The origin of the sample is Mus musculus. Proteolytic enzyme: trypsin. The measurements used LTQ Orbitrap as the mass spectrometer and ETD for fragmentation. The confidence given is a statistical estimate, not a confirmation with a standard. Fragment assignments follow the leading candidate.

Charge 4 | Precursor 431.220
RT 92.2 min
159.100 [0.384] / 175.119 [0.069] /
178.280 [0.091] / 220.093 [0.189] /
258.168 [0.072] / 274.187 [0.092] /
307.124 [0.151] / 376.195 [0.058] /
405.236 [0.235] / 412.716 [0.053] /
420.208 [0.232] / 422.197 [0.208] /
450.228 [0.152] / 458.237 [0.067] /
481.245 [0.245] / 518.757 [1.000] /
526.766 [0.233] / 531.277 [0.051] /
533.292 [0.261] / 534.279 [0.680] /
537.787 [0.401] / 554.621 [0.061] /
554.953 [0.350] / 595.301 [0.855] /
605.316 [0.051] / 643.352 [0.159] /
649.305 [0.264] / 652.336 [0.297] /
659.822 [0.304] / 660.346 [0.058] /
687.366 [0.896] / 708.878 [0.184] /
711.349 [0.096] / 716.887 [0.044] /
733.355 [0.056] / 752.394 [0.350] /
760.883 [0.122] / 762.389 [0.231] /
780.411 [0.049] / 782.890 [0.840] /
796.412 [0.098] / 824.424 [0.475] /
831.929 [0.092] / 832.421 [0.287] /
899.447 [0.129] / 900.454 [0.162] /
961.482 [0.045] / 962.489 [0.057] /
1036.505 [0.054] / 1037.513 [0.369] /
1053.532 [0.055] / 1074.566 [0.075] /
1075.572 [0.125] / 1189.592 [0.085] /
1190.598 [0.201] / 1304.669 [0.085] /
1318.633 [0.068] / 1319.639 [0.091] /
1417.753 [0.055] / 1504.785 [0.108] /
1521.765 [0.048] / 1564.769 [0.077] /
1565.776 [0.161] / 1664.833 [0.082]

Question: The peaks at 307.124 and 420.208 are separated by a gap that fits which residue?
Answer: The difference is 113.084, which corresponds to leucine or isoleucine (L/I), residue mass 113.084.

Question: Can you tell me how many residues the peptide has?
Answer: 15 residues long.

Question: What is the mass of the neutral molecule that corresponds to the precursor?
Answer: 1720.851 Da, calculated as (m/z − 1.00728) × 4.

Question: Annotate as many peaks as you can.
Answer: z(8)++ 518.757; c(7) 687.366; c(11)++ 595.301; c(14)++ 782.890; z(4) 534.279; c(8) 824.424; c(10)++ 537.787; z(1) 159.100; z(8)+H 1037.513; z(13)++ 752.394; c(12)++ 659.822; z(11)++ 652.336; z(5) 649.305; c(5) 533.292; c(9)++ 481.245; z(3) 405.236; c(4) 420.208; z(6) 762.389; c(2) 220.093; z(12)++ 708.878; z(7)+H 900.454; z(7)++ 450.228; c(3) 307.124; z(7) 899.447; z(13)+H 1504.785; y(2) 274.187; c(12) 13C 1319.639; c(11) 1189.592; z(11)+H 1304.669; c(14) 1564.769; c(10) 1074.566; z(2) 258.168; y(1) 175.119; c(12) 1318.633; c(13)++ 733.355; z(12)+H 1417.753; z(8) 1036.505; c(8)++ 412.716; c(9) 961.482

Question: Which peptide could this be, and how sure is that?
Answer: DSSILGPHHLDEFVR
Certainty: firm, 99%
Close rivals: none in contention